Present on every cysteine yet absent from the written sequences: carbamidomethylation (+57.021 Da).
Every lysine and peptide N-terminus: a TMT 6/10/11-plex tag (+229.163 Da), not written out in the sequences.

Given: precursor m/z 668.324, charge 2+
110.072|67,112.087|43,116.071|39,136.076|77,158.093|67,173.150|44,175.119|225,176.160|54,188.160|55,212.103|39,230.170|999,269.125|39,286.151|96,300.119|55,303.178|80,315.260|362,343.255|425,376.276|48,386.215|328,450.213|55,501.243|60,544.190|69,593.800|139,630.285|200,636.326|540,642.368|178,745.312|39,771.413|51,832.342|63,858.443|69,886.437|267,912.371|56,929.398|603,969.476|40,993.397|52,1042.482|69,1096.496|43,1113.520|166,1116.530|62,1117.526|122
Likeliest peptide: LPSDEDM(ox)QR
ID confidence: 99%
Modified residues: oxidation on M7; Calculated monoisotopic mass: 1334.6339 Da; Cleavages seen: 6 of 8; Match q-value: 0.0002; Source protein: Ribonuclease Z, mitochondrial (RNaseZ, Q8MKW7); Residues: 702-710; Order not fixed by the main ion series: P2-D4
Assigned peaks:
* 175.119 = y1 +R
* 303.178 = y2 +Q
* 450.213 = y3 +M(ox)
* 993.397 = y8
* 343.255 = b1 +L
* 642.368 = b4 +PSD
* 771.413 = b5 +E
* 886.437 = b6 +D
* 158.093 = y1-NH3
* 286.151 = y2-NH3
* 386.215 = y3-CH4SO
* 501.243 = y4-CH4SO
* 630.285 = y5-CH4SO
* 745.312 = y6-CH4SO
* 832.342 = y7-CH4SO
* 929.398 = y8-CH4SO
* 969.476 = b7-CH4SO
* 315.260 = a1
* 858.443 = a6
* 636.326 = precursor-CH4SO 2+
* 300.119 = internal-PSD
* 544.190 = internal-PSDED
* 112.087 = imm(R-NH3)
* 230.170 = cleaved tag

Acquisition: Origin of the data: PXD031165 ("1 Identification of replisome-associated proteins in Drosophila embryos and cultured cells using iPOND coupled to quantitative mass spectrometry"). Sampled organism(s): Drosophila melanogaster. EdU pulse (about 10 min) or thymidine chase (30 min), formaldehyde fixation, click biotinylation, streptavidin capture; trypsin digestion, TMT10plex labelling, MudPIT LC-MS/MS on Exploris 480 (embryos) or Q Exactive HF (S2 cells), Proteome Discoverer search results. Sample conditions: extract: iPOND streptavidin pull-down of EdU-labelled nascent chromatin; multiplexed conditions: EdU pulse and thymidine chase replicates. Enzyme used for proteolysis: trypsin. Dissociation method: HCD.